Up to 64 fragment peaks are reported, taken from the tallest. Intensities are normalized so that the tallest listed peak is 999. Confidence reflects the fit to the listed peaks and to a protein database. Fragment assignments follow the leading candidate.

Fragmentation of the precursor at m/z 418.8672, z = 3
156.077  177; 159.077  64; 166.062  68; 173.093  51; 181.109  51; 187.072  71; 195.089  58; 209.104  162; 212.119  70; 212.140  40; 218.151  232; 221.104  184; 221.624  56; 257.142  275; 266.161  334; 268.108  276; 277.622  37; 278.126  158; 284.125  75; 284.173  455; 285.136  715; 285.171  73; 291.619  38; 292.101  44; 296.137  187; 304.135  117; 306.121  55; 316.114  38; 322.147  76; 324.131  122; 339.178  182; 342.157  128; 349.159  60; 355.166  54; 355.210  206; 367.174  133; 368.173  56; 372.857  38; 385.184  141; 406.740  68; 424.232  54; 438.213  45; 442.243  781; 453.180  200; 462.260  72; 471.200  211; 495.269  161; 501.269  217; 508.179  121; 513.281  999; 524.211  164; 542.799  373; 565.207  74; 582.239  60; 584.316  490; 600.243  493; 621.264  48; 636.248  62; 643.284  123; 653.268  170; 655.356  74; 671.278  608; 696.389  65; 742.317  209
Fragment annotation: 284.173 = y2 | 355.210 = y3 | 442.243 = y4 | 221.624 = y4^2 | 513.281 = y5 | 257.142 = y5^2 | 584.316 = y6 | 655.356 = y7 | 285.136 = b2 | 342.157 = b3 | 471.200 = b4 | 600.243 = b5 | 671.278 = b6 | 742.317 = b7 | 266.161 = y2-H2O | 424.232 = y4-H2O | 495.269 = y5-H2O | 291.619 = b5-H2O^2 | 653.268 = b6-H2O | 643.284 = a6 | 159.077 = AS internal | 181.109 = AH-CO internal | 187.072 = GE internal | 195.089 = HG internal | 209.104 = AH internal | 278.126 = SAH-H2O internal | 296.137 = SAH internal | 306.121 = HGE-H2O internal | 316.114 = GEE internal | 324.131 = HGE internal | 367.174 = ASAH internal
Peptide candidates:
1) FHGEEAAASAHK (99%)
Calculated monoisotopic mass: 1253.5789 Da
Precursor mass error: +0.7 ppm
From protein: Tyrosine--tRNA ligase 2 (tyrS2, Q9I5Q3)
Protein positions: 299-310
Protein's organism: Pseudomonas aeruginosa
Measured neutral mass: 1253.580 Da
Residues whose order the peaks leave open: F1-H2, H11-K12

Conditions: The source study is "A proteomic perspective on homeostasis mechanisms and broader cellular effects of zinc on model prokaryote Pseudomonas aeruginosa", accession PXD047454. Taxon: Pseudomonas aeruginosa PAO1. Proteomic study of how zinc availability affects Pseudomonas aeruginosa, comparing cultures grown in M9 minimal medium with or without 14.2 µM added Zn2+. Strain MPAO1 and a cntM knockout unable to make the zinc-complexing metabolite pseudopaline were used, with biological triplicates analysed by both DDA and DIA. Conditions of this sample: material: cells; medium: M9 minimal medium; time: 16 h (mid-log phase). Protease used: trypsin. The peptides were measured on Q Exactive.